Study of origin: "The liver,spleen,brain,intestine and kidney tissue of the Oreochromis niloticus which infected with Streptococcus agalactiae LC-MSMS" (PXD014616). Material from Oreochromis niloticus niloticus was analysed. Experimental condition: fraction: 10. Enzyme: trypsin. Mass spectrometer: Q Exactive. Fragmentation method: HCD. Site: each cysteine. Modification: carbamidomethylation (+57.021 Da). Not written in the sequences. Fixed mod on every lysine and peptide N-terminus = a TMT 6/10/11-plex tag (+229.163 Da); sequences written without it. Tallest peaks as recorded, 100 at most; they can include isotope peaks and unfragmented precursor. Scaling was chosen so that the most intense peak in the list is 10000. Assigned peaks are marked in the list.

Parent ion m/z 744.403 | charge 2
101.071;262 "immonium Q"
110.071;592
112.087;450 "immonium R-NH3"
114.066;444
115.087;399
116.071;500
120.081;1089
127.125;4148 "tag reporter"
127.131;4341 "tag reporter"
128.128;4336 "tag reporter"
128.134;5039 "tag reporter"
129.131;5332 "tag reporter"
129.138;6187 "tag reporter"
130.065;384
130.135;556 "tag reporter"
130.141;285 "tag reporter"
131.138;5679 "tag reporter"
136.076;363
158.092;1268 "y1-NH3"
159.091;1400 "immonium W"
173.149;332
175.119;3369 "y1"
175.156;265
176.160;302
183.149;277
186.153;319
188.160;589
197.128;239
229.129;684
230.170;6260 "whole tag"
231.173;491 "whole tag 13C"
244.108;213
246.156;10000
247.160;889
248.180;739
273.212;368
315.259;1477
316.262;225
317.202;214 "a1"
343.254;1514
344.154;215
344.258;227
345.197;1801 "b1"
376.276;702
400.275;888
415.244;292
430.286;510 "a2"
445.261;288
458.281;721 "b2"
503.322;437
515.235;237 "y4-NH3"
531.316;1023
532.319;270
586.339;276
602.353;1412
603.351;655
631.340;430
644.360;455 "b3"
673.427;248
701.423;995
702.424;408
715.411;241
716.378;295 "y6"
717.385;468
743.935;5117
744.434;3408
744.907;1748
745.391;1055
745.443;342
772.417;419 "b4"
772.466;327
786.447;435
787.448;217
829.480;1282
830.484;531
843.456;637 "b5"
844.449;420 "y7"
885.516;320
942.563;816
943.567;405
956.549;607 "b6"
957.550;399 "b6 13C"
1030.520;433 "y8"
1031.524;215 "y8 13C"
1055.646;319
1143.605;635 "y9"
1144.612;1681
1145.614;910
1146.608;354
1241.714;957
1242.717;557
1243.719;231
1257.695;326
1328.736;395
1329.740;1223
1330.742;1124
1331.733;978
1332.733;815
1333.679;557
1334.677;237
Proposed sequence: DLWQALNGWR - 0.99
PTMs: only the fixed ones | Molecular formula: C66[13C]4H103N18[15N]O17 | Bond coverage: 7 of 9 | Neutral mass: 1486.791 Da | Stretches of unproven order: N7-W9